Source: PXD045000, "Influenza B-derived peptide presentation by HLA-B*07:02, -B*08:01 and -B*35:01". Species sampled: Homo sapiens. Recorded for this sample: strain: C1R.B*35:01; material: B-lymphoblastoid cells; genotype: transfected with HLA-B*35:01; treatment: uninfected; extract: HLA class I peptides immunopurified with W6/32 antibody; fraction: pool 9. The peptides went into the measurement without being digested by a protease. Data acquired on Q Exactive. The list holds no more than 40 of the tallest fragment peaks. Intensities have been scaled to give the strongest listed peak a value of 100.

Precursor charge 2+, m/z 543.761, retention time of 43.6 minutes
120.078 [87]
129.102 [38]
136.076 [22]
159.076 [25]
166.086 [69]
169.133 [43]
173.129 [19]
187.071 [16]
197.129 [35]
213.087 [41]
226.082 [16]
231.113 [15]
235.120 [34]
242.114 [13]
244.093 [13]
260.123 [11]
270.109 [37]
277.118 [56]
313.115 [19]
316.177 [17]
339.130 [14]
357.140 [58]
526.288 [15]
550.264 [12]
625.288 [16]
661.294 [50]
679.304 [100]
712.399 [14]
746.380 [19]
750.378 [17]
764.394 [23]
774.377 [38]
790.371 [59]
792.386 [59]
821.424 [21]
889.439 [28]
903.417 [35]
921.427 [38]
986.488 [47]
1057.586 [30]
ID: HPVSEEIEF
Confidence: 99%
PTMs: none | Backbone bonds with an ion: 5 of 8 | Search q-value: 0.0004 | Protein match: FRAS1-related extracellular matrix protein 2 (FREM2, Q5SZK8) | Residues: 2304-2312 | Organism: Homo sapiens | Order not fixed by the main ion series: H1-P2, V3-E5
Identified fragments: immonium F at 120.078, y1 at 166.086, internal-PV-CO at 169.133, internal-PV at 197.129, b2 at 235.120, y2-H2O at 277.118, b3-H2O at 316.177, b5 at 550.264, b6-H2O at 661.294, b6 at 679.304, a7 at 764.394, b7-H2O at 774.377, b7 at 792.386, b8-H2O at 903.417, b8 at 921.427